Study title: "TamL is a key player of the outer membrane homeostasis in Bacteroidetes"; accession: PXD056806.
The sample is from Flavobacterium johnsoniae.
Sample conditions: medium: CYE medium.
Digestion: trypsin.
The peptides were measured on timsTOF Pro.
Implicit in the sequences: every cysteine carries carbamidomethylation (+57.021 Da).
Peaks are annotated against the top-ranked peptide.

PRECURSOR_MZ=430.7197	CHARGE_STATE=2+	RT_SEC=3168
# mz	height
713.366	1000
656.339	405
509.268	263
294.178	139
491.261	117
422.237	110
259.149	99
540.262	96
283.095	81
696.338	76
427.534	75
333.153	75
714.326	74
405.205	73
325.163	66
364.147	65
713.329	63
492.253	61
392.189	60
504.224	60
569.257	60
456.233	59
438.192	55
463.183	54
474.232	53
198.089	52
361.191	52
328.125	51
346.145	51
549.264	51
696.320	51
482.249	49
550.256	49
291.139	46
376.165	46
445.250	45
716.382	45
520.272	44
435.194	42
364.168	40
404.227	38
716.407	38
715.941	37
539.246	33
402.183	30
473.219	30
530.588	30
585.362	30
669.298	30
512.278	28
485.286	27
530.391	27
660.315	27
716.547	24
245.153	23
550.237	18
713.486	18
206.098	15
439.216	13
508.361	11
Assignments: 294.18 [y2 +FK]; 422.24 [y3 +Q]; 509.27 [y4 +S]; 656.34 [y5 +F]; 713.37 [y6 +G]; 714.33 [b6]; 404.23 [y3-H2O]; 405.21 [y3-NH3]; 491.26 [y4-H2O]; 492.25 [y4-NH3]; 696.34 [y6-NH3]; 550.24 [b5-NH3]; 696.32 [b6-H2O]
Top hit: FGFSQFK
ID confidence: 99%
Mods: none | Chemical formula: C43H57N9O10 | Theoretical neutral mass: 859.4228 Da | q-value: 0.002 | Precursor neutral mass: 859.425 Da | Termini: one end was not made by the enzyme | Stretches of unproven order: none